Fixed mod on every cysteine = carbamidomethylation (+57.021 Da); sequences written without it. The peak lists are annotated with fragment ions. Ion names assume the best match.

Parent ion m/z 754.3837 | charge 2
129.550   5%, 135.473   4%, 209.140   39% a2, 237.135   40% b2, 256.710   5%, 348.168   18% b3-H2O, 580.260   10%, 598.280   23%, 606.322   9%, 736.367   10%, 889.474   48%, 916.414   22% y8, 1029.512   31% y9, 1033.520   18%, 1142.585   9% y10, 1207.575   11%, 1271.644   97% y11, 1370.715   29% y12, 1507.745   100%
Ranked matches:
1) HVEILQNNAEQGR	90%
Modified residues: none
Precursor error: -0.7 ppm
Share of listed intensity explained: 54%
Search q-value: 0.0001
Protein: Uncharacterized protein LOC113505478 (LOC113505478, A0A7E5WUP4)
Species: Trichoplusia ni
Residues the ladder does not order: Q6-R13

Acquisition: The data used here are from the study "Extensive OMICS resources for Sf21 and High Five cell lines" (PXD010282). Species in the dataset: Spodoptera frugiperda and Trichoplusia ni. Conditions of this sample: strain: High Five; material: cells; extract: tryptic peptides, high pH reversed-phase prefractionated; method: MaxQuant Andromeda peak list, HCD FTMS. Protease used: trypsin. Fragment m/z values are singly charged equivalents where a charge could be assigned, and as recorded otherwise.